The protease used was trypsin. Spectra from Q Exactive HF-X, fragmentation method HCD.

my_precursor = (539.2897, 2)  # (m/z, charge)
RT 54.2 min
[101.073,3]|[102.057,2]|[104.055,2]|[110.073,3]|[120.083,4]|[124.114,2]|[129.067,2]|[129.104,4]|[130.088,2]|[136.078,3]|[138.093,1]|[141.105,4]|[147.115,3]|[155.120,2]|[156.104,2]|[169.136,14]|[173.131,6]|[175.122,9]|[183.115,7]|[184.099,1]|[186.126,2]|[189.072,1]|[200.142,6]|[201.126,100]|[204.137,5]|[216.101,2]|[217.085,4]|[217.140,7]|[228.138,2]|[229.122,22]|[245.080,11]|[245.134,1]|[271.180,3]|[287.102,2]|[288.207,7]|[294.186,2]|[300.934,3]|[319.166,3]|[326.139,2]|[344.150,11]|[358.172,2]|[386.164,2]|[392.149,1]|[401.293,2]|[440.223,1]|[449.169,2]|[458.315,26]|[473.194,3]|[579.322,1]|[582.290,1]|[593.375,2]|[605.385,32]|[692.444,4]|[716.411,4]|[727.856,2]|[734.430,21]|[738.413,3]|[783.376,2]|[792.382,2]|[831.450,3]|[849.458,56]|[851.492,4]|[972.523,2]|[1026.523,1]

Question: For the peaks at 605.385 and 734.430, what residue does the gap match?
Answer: gap=129.045; residue=glutamate (E); residue mass=129.043

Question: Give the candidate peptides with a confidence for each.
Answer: DLDEFGIIR 99%

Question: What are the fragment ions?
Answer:
102.057 E immonium
120.083 F immonium
175.122 y1
201.126 a2
217.085 DE-CO internal
229.122 b2
245.080 DE internal
271.180 y2-NH3
288.207 y2
326.139 b3-H2O
344.150 b3
392.149 DEF internal
401.293 y3
458.315 y4
473.194 b4
605.385 y5
734.430 y6
831.450 y7-H2O
849.458 y7

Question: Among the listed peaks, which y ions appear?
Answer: y1, y2, y3, y4, y5, y6 and y7.

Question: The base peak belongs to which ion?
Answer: At m/z 201.126 the ion is a2, which denotes the first 2 residues (DL), charge 1+, minus CO.